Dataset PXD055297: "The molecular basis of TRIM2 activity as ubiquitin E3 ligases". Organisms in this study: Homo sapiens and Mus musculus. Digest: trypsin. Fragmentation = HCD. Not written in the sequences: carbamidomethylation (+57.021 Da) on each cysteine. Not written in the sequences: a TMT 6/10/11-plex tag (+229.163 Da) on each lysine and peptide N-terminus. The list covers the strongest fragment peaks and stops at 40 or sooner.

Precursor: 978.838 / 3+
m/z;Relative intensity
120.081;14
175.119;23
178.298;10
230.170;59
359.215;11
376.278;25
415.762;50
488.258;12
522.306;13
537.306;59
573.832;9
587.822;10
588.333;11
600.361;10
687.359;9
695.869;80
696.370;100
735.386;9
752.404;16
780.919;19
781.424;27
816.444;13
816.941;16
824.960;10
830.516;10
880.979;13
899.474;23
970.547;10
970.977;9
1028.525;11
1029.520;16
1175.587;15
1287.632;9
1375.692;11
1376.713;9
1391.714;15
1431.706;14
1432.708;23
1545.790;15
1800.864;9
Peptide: KQDQDTTDLGAQFEFTETVFR
Match confidence: 99%
Share of listed intensity explained: 73%
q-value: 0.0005
From protein: BUD13 homolog (Bud13, Q8R149)
Residues: 462-482
Measured neutral mass: 2933.492 Da
Order not fixed by the main ion series: K1-D3, Q4-D5, T7-D8, T16-E17, T18-F20
Ions assigned:
| m/z | ion |
|---|---|
| 120.08 | imm. F |
| 175.12 | y1 |
| 230.17 | whole tag |
| 415.76 | b3++ |
| 522.31 | y4 |
| 537.31 | b5++ |
| 587.82 | b6++ |
| 687.36 | b8-NH3++ |
| 695.87 | b8++ |
| 696.37 | b8++ 13C |
| 752.40 | y6 |
| 780.92 | b10++ |
| 781.42 | b10++ 13C |
| 816.44 | b11++ |
| 816.94 | b11++ 13C |
| 830.52 | b3 |
| 899.47 | y7 |
| 1028.53 | y8 |
| 1175.59 | y9 |
| 1431.71 | y12 |
| 1432.71 | y12 13C |